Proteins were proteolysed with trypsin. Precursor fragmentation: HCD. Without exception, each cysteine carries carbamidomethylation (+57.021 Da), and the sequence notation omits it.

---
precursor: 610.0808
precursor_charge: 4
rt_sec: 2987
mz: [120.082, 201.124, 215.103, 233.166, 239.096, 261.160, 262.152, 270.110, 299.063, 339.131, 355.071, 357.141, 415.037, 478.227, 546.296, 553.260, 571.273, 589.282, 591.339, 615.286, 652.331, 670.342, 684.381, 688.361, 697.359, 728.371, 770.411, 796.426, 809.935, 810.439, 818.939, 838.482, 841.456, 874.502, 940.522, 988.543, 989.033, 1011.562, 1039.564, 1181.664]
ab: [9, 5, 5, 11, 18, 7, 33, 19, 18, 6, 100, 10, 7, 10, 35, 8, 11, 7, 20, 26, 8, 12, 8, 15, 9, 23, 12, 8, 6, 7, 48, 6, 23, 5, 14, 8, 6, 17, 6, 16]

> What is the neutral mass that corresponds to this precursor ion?
2436.294 Da; that is (m/z − 1.00728) times 4.

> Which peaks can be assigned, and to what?
262.152 (y2+), 478.227 (y4+), 615.286 (y5+), 728.371 (y6+), 841.456 (y7+), 940.522 (y8+), 1011.562 (y9+), 1181.664 (y11+), 591.339 (y11++), 684.381 (y13++), 770.411 (y15++), 818.939 (y16++), 546.296 (y16+++), 215.103 (b2+), 589.282 (b6+), 809.935 (y16-H2O++), 571.273 (b6-H2O+), 670.342 (b7-H2O+), 201.124 (int LS), 270.110 (int PGD), 357.141 (int PGDS), 810.439 (y16-H2O++ iso1)

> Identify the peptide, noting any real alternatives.
#1 VDLSSSVLPGDSVGLAVILHTDSR: 0.99

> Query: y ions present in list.
y2, y4, y5, y6, y7, y8, y9, y11, y13, y15 and y16.

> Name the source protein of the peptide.
E3 ubiquitin-protein ligase parkin (PRKN, O60260), residues 105 to 128.

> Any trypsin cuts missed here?
None present.